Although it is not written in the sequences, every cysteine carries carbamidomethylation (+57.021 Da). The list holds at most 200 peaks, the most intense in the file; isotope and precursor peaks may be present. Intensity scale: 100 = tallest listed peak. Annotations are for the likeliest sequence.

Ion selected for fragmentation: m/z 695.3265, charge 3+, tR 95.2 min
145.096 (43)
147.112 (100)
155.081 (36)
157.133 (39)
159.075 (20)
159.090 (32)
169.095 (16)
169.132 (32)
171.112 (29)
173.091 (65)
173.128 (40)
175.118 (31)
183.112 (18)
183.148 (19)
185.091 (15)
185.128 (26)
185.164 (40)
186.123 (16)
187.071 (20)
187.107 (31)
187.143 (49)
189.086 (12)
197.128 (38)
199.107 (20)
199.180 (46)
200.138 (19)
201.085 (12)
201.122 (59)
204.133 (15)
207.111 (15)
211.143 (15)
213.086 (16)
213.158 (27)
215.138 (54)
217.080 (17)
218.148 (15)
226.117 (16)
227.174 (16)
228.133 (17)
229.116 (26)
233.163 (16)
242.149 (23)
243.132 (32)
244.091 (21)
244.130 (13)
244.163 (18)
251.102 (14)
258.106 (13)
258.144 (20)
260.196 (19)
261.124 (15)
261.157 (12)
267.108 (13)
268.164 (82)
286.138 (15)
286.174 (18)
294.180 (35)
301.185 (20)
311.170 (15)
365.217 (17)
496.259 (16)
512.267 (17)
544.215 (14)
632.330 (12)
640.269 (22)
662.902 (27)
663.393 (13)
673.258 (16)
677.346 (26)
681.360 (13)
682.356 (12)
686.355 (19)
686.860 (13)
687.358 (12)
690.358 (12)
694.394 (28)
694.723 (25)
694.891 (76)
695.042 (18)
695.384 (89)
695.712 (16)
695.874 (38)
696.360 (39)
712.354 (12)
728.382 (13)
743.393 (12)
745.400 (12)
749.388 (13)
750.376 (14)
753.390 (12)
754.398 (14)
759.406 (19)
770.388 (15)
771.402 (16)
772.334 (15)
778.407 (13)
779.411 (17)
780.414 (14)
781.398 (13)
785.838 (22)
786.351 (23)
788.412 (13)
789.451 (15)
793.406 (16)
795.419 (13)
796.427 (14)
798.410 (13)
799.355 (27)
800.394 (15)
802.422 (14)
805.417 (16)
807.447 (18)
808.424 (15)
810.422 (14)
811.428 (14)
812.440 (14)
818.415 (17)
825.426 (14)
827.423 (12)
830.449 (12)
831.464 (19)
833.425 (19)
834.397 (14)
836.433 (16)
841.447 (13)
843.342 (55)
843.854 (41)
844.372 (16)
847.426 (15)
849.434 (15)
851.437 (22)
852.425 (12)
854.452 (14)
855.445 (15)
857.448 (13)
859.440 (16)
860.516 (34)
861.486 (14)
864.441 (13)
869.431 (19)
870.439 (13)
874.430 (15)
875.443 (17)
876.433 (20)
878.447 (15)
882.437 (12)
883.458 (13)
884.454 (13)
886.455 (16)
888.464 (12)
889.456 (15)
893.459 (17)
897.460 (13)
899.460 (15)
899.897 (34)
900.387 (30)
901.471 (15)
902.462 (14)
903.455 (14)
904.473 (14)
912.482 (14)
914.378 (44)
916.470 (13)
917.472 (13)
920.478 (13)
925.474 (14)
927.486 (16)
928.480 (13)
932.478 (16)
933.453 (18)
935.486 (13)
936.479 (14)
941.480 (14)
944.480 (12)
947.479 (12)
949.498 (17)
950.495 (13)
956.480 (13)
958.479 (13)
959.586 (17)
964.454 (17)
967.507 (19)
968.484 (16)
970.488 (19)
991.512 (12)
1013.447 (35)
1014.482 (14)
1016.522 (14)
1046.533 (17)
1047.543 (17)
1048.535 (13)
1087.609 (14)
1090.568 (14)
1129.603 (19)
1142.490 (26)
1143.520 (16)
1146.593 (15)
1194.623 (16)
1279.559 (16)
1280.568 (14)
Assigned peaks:
147.112	y(1)
268.164	b(3)-18
173.091	b(2)
843.342	y(15)^2
914.378	y(8)
145.096	a(2)
155.081	b(2)-18
294.180	y(2)
1013.447	y(9)
899.897	y(16)^2
799.355	y(7)
1142.490	y(10)
785.838	y(14)^2
640.269	y(11)^2
244.091	internal-DGA
183.112	y(3)^2
286.174	b(3)
365.217	y(3)
1279.559	y(11)
496.259	y(4)
805.417	b(8)
286.138	internal-IDG
1280.568	y(11) iso1
Possible identities:
- ATLIDGAYHEVDSSEMAFK: possible
- ATLLDGAYHEVDSSEMAFK: possible

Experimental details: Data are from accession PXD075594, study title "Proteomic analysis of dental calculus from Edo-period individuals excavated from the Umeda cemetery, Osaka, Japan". Conditions of this sample: organism: Homo sapiens; material: dental calculus (archaeological). The peptides come from proteins digested with trypsin. Fragment spectra were generated by HCD and measured on Q Exactive Plus.